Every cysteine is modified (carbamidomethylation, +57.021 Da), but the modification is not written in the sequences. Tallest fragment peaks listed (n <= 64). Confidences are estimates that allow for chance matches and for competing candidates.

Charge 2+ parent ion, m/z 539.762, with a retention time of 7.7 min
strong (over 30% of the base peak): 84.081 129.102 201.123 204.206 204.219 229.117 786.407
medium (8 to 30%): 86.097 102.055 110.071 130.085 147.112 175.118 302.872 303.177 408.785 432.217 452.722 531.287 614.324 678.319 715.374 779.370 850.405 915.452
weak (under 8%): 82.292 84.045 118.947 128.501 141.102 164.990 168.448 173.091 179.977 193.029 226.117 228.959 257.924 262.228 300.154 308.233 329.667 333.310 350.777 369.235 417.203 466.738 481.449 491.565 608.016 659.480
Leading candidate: VEATM[+15.9949]VEQR
Confidence: secure
Close rivals: none close
PTMs: oxidation on M5
Formula: C43H75N13O17S
Calculated monoisotopic mass: 1077.5125 Da
Matched intensity: 42%
Backbone bonds with an ion: 7 of 8
Order not fixed by the main ion series: V1-E2
Assignments: 201.123 a2+, 786.407 y7-CH4SO+, 229.117 b2+, 850.405 y7+, 531.287 y4+, 779.370 y6+, 303.177 y2+, 432.217 y3+, 175.118 y1+, 102.055 immonium E, 715.374 y6-CH4SO+, 915.452 y8-CH4SO+, 678.319 y5+, 614.324 y5-CH4SO+, 84.045 immonium E-H2O, 300.154 b3+

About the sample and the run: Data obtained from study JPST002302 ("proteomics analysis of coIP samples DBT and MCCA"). Material from Mus musculus was analysed. Sample conditions: genotype: wild type; treatment: anti-DBT antibody pull-down. Enzyme used for proteolysis: trypsin. Run on Q Exactive, fragmented with HCD.